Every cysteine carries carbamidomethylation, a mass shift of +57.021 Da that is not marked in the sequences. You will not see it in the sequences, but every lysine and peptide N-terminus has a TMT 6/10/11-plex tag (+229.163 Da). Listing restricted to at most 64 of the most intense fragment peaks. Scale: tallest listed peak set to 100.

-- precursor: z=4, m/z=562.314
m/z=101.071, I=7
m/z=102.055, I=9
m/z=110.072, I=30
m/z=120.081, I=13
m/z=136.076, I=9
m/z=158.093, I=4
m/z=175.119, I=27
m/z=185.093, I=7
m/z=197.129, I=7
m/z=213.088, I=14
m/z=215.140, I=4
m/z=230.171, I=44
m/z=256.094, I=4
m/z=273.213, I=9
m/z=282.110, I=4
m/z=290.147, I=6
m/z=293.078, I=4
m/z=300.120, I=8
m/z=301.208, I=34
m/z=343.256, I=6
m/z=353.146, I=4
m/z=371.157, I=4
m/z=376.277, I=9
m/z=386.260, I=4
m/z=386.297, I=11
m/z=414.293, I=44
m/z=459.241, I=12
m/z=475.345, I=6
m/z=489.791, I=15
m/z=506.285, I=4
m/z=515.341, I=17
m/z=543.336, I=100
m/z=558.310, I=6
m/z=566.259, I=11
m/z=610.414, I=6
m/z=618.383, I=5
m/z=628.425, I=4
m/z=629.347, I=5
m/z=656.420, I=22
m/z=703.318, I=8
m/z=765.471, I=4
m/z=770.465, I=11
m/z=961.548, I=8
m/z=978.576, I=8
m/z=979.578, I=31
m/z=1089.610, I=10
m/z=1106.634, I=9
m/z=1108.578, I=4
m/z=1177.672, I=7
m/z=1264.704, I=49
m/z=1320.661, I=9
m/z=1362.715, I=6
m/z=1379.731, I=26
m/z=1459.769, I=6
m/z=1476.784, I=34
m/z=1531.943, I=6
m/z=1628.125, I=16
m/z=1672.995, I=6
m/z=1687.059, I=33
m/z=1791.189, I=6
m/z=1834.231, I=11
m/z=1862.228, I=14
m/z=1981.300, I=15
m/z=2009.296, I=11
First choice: AIEINPDSAQPYKWR
ID confidence: 99%
Molecular formula: C97[13C]8H162N24[15N]2O28; Calculated mass: 2245.2261 Da; Intensity explained: 65%; Order not shown by the fragments: P11-W14
Assignments:
- imm(Q), 101.071
- imm(E), 102.055
- imm(Y), 136.076
- y1-NH3, 158.093
- y1, 175.119
- PD-CO internal, 185.093
- PD internal, 213.088
- whole tag, 230.171
- a1, 273.213
- PDS-H2O internal, 282.110
- PDS internal, 300.120
- b1, 301.208
- PDSA internal, 371.157
- a2, 386.297
- b2, 414.293
- y5^2+, 489.791
- a3, 515.341
- b3, 543.336
- PYK internal, 618.383
- a4, 628.425
- b4, 656.420
- b5, 770.465
- y5-NH3, 961.548
- y5, 978.576
- y6-NH3, 1089.610
- y6, 1106.634
- y7, 1177.672
- y8, 1264.704
- y9-NH3, 1362.715
- y9, 1379.731
- y10-NH3, 1459.769
- y10, 1476.784

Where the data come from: The sample material stems from Homo sapiens. Digestion protease: trypsin. MS/MS acquired on Q Exactive HF-X. Fragments with a clear isotope pattern were recalculated as singly charged ions.